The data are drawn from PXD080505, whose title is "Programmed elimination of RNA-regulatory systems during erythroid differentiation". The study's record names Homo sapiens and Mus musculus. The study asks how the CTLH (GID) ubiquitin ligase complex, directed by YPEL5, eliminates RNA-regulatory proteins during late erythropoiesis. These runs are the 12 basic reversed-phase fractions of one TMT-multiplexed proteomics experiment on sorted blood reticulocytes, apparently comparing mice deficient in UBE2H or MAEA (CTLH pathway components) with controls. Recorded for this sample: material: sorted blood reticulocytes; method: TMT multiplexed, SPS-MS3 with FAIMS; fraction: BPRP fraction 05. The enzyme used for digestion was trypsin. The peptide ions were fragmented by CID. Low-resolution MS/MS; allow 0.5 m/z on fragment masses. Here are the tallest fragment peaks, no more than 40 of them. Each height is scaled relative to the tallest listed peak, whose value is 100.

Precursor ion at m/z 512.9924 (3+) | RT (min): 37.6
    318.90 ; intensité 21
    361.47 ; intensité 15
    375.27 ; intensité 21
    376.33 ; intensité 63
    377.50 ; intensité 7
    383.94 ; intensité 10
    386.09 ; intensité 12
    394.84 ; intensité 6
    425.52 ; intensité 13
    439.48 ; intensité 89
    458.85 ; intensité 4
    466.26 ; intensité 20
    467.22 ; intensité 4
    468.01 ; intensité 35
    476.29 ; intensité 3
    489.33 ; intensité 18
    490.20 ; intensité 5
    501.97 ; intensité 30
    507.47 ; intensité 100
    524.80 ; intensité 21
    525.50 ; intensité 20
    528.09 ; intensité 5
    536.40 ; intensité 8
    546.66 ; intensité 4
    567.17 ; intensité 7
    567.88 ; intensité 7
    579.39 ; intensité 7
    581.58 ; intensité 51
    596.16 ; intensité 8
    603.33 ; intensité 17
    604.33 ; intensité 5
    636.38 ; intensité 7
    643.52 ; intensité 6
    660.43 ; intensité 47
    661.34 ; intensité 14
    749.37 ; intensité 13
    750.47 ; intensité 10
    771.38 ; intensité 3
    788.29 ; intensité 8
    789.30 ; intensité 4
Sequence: (tmt)-VHLGLQGNLK(tmt)
Conf.: 0.99
PTMs: a TMT 6/10/11-plex tag on the N-terminus and a TMT 6/10/11-plex tag on K10
Monoisotopic mass: 1535.9553 Da
Precursor mass error: +0.0 ppm
Intensity explained: 64%
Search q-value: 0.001
Protein: Eukaryotic translation initiation factor 2D (Eif2d, Q61211)
Protein positions: 201-210
Protein's organism: Mus musculus
Ions assigned: 439.48 = b6++ | 376.33 = y1 | 581.58 = b9++ | 660.43 = y4 | 468.01 = b7++ | 524.80 = b8++ | 375.27 = b5++ | 318.90 = b4++ | 466.26 = b2 | 489.33 = y2 | 603.33 = y3 | 661.34 = y4 isotope | 749.37 = b5 | 536.40 = y8++ | 377.50 = y1 isotope | 636.38 = b4 | 579.39 = b3 | 394.84 = y5++ | 604.33 = y3 isotope | 490.20 = y2 isotope | 467.22 = b2 isotope | 771.38 = y5-NH3